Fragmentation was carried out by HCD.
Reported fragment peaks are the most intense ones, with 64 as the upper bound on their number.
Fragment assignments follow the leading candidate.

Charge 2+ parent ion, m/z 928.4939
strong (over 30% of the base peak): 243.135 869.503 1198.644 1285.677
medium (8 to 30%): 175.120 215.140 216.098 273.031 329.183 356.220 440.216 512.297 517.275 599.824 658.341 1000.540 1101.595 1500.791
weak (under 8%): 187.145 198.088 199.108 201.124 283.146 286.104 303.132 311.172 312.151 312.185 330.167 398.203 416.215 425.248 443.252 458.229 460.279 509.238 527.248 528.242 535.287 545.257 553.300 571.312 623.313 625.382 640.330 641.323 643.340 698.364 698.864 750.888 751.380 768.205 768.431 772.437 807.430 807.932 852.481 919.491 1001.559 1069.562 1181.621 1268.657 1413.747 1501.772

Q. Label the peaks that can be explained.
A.
ion	m/z
y1	175.120
int. SQ-H2O	198.088
int. PT	199.108
int. IS	201.124
a2	215.140
int. SQ	216.098
b2	243.135
int. SQS	303.132
int. ISQ-H2O	311.172
int. ISQ	329.183
int. EIS	330.167
b3	356.220
int. ISQS	416.215
b4-H2O	425.248
b4	443.252
int. EISQ	458.229
y4	512.297
b5-H2O	553.300
b5	571.312
y10++	599.824
y5	625.382
b6-H2O	640.330
b6-NH3	641.323
y11++	643.340
b6	658.341
y12-H2O++	698.364
y12-NH3++	698.864
y13++	750.888
y6	772.437
y14++	807.430
y14++ isotope	807.932
y7-NH3	852.481
y7	869.503
prec-H2O++	919.491
y8	1000.540
y9	1101.595
y10-NH3	1181.621
y10	1198.644
y11-NH3	1268.657
y11	1285.677
y12	1413.747
y13	1500.791

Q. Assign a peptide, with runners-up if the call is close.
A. LEISQSPTMPFLSLHR
Confidence: almost certain, 99%

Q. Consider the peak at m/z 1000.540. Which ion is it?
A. You are looking at y8 at m/z 1000.540, which corresponds to the last 8 residues (MPFLSLHR), charge 1+.

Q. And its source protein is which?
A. TIR domain-containing adapter molecule 1 (TICAM1, Q8IUC6), residues 207 to 222.

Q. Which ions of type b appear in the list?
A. b2, b3, b4, b5 and b6.

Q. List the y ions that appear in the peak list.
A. y1, y4, y5, y6, y7, y8, y9, y10, y11, y12, y13 and y14.